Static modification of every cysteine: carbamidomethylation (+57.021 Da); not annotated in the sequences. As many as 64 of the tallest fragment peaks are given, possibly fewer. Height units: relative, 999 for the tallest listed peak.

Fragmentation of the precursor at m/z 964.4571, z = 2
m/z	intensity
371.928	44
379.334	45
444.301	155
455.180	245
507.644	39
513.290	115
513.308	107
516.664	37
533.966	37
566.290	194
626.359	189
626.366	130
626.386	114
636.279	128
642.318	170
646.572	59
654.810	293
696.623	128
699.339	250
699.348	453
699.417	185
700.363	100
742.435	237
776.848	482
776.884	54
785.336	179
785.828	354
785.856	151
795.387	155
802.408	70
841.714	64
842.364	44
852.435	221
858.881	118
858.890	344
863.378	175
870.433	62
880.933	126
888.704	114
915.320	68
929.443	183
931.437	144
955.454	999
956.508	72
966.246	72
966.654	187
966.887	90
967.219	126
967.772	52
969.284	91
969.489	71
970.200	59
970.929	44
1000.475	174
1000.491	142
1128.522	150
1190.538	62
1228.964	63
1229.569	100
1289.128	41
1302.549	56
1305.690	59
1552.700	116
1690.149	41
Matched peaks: y5+ 699.348, y7+ 929.443, y10+ 1302.549, y12+ 1552.700, y12++ 776.848, b4+ 513.290, b5+ 626.366, b7+ 870.433, b9+ 1128.522, b10+ 1229.569, b12++ 785.336, b7-H2O+ 852.435, b11-H2O++ 654.810, precursor-H2O++ 955.454
Peptide call: VIYHLDEEETPY[+79.9663]LVK (99%)
PTMs: phosphorylation on Y12 | Calculated mass: 1926.9016 Da | Error: -1.0 ppm | Matched intensity: 38% | Bond coverage: 8 of 14 | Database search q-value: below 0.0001 | Protein match: Segment polarity protein dishevelled homolog DVL-2 (DVL2, O14641) | Protein's organism: Homo sapiens | Neutral mass: 1926.900 Da | Residues whose order the peaks leave open: V1-Y3, D6-E7, P11-Y12, L13-K15

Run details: Sample origin: Homo sapiens. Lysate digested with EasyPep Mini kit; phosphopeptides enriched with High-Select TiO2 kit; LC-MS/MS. Conditions of this sample: strain: HEK293T; material: cell lysate; extract: TiO2 phosphopeptide enrichment. Digest: trypsin.